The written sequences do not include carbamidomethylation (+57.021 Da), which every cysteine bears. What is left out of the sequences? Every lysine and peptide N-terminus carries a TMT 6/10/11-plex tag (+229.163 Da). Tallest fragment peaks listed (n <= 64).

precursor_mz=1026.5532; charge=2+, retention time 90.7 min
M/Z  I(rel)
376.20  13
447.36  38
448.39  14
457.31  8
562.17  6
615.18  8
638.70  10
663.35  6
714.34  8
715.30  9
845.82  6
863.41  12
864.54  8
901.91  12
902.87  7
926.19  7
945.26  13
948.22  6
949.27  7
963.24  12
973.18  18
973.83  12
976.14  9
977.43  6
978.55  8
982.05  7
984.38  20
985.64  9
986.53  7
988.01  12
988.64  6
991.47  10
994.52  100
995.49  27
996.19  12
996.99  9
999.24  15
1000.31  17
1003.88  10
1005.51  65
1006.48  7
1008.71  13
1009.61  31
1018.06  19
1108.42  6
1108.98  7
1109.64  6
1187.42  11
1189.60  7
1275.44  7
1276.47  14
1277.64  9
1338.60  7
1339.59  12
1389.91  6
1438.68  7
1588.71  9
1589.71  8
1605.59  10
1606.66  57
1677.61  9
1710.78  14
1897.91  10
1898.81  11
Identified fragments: 376.20 y1 +K; 447.36 y2 +A; 562.17 y3 +D; 663.35 y4 +T; 863.41 y6 +SL; 994.52 y7 +M; 1108.42 y8 +N; 1338.60 y10 +TE; 457.31 b2 +IN; 615.18 b4 +GT; 714.34 b5 +V; 1189.60 b9; 1276.47 b10 +S; 1605.59 b13 +LTD; 977.43 y7-NH3; 1588.71 b13-NH3; 448.39 y2 isotope; 864.54 y6 isotope; 995.49 y7 isotope; 1277.64 b10 isotope; 1589.71 b13-NH3 isotope
Match: INGTVTENMSLTDAK, 0.99
Modifications: only the fixed ones; Elemental formula: C81[13C]8H152N20[15N]2O30S; Theoretical neutral mass: 2051.0975 Da; Matched intensity: 37%; Backbone bonds with an ion: 11 of 14; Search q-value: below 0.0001; Species: Mus musculus; Observed mass: 2051.092 Da; Stretches of unproven order: I1-N2, G3-T4, T6-E7

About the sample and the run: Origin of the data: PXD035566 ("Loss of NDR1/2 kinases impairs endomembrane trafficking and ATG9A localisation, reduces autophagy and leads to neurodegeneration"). Organism: Mus musculus. Sample details: strain: C57BL/6J background; material: hippocampus; time: postnatal day 20; extract: total proteome (phospho-enrichment flow-through), high-pH reversed-phase fraction; tmt mix: 5 control and 5 Ndr1/2 double knockout hippocampi; fraction: high-pH fraction 4. Proteins were proteolysed with trypsin. The instrument in this experiment was Orbitrap Eclipse; ions were fragmented by CID. Fragment masses are of low resolution, good to about 0.5 m/z.